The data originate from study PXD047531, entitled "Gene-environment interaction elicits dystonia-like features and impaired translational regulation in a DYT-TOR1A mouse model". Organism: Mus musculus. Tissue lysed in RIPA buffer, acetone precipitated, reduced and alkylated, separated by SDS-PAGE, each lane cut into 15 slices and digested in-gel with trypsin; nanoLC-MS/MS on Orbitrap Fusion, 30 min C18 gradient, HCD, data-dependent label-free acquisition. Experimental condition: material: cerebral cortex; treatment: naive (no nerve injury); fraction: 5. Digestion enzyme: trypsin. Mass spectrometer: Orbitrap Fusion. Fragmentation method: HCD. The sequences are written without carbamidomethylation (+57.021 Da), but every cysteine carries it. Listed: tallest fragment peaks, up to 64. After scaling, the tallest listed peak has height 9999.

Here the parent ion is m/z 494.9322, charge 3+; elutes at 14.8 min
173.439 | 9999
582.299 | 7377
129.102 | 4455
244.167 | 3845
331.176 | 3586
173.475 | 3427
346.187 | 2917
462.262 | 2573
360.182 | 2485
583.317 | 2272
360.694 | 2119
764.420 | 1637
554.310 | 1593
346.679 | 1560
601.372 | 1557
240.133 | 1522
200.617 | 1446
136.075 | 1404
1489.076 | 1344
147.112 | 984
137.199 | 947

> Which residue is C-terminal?
Lysine, symbol K.

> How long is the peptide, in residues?
Peptide length = 13 residues.

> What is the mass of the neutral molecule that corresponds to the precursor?
1481.775 Da, obtained as 3 × (m/z − 1.00728).

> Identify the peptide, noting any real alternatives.
RSSPPGHYTQKPK
Confidence: 99%
Could also be: -

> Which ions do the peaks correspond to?
582.299 b6, 129.102 y1-H2O, 244.167 y2, 331.176 b3, 360.182 b7++, 764.420 y6, 601.372 y5, 136.075 imm Y, 147.112 y1

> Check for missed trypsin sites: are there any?
1 (after R1).

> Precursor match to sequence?
theoretical_mz=494.9319; error=+0.6 ppm.

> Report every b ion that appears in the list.
b3, b6 and b7.

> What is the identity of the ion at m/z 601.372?
What appears at m/z 601.372 is y5, namely the last 5 residues (TQKPK), charge 1+.